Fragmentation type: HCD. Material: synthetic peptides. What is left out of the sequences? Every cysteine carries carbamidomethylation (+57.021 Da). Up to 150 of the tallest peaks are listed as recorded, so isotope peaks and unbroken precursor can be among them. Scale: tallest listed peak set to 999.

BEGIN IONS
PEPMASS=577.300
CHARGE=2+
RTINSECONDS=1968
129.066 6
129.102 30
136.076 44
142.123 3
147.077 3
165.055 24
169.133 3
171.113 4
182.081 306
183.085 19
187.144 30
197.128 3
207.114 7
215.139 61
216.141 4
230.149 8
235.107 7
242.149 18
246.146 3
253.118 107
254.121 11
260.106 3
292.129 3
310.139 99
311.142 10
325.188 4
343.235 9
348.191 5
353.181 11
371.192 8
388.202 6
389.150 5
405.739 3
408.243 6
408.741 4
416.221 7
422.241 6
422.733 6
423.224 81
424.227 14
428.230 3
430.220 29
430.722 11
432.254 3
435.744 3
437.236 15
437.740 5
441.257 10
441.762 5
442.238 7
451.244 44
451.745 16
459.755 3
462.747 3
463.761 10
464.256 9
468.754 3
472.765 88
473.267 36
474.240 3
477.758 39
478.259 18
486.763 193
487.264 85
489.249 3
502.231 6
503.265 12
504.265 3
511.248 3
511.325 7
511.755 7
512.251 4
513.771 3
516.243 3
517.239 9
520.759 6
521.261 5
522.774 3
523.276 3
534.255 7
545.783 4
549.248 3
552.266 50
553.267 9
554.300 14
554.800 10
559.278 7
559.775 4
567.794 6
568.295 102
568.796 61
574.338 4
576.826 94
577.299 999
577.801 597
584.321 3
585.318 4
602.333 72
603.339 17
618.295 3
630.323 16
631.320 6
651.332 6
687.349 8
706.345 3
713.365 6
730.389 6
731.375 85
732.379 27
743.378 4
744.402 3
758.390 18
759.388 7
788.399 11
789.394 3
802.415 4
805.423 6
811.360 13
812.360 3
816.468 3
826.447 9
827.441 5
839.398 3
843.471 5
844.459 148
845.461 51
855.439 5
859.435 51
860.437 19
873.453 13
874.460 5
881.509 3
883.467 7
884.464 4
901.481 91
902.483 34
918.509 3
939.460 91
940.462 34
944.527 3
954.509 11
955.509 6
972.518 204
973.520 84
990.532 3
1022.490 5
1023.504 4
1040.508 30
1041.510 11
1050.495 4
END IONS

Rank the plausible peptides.
LTKCVELGAY [firm]

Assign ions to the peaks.
internal GA: 129.066
imm. Y: 136.076
internal LG: 171.113
y1: 182.081
y1+i: 183.085
a2: 187.144
b2-H2O: 197.128
b2: 215.139
b2+i: 216.141
internal TK: 230.149
y2-H2O: 235.107
internal LGA: 242.149
y2: 253.118
y2+i: 254.121
internal CV: 260.106
y3-H2O: 292.129
y3: 310.139
y3+i: 311.142
b3: 343.235
internal ELGA: 371.192
internal KCV: 388.202
internal CVE: 389.150
b7²⁺: 422.733
y4: 423.224
y4+i: 424.227
b8-H2O²⁺: 442.238
b8²⁺: 451.244
b8²⁺+i: 451.745
b9-H2O²⁺: 477.758
b9-H2O²⁺+i: 478.259
b9²⁺: 486.763
b9²⁺+i: 487.264
internal TKCV: 489.249
internal CVEL: 502.231
b4: 503.265
b4+i: 504.265
y9-H2O²⁺: 511.755
y9²⁺: 520.759
y9²⁺+i: 521.261
y5-H2O: 534.255
y5: 552.266
y5+i: 553.267
precursor-H2O²⁺: 568.295
precursor-H2O²⁺+i: 568.796
a5: 574.338
precursor²⁺: 577.299
precursor²⁺+i: 577.801
b5-H2O: 584.321
b5: 602.333
b5+i: 603.339
y6: 651.332
b6-H2O: 713.365
b6: 731.375
b6+i: 732.379
y7: 811.360
y7+i: 812.360
a7: 816.468
b7-H2O: 826.447
b7: 844.459
b7+i: 845.461
b8-H2O: 883.467
b8-H2O+i: 884.464
b8: 901.481
b8+i: 902.483
y8: 939.460
y8+i: 940.462
a9: 944.527
b9-H2O: 954.509
b9-H2O+i: 955.509
b9: 972.518
b9+i: 973.520
y9-H2O: 1022.490
y9: 1040.508
y9+i: 1041.510

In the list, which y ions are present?
y1, y2, y3, y4, y5, y6, y7, y8 and y9.

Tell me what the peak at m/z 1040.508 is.
The ion y9 accounts for m/z 1040.508: the last 9 residues (TKCVELGAY), charge 1+.

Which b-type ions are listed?
b2, b3, b4, b5, b6, b7, b8 and b9.